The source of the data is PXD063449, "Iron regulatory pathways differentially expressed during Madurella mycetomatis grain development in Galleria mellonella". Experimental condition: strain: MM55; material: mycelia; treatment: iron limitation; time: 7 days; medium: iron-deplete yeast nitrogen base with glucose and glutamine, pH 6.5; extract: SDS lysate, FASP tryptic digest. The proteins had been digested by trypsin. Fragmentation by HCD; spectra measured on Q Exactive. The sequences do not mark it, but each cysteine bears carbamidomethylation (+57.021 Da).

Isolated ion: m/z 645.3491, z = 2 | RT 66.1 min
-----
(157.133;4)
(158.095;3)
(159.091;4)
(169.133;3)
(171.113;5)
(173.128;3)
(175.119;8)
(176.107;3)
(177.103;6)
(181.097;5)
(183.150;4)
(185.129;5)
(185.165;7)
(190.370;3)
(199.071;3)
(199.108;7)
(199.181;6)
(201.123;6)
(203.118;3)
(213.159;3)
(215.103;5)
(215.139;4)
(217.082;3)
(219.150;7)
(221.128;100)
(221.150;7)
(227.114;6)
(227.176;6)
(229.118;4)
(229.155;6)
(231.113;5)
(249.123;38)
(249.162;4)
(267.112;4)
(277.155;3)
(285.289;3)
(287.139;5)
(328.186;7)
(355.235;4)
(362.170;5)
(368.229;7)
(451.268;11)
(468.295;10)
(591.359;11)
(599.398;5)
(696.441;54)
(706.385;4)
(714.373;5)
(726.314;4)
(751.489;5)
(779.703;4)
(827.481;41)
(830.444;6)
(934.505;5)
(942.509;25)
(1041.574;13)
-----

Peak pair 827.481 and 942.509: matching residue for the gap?
That is a gap of 115.028, so it matches aspartate (D) (residue mass 115.027).

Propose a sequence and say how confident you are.
TFVDMPTIRPL
Confidence: confident

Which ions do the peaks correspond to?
{"int(PT-CO)": 171.113, "int(PT-H2O)": 181.097, "int(PT)": 199.108, "int(VD)": 215.103, "int(TI)": 215.139, "a2": 221.128, "y2": 229.155, "b2-H2O": 231.113, "b2": 249.123, "int(FVD)": 362.170, "y3-NH3": 368.229, "int(PTIR)": 468.295, "y6": 696.441, "y7": 827.481, "y8": 942.509, "y9": 1041.574}

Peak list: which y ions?
y2, y6, y7, y8 and y9.

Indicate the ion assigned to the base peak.
The peak at m/z 221.128 is a2: the first 2 residues (TF), charge 1+, minus CO.

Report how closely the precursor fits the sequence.
m/z (calc) = 645.3497; error = -1.0 ppm.

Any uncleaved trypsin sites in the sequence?
Zero missed sites.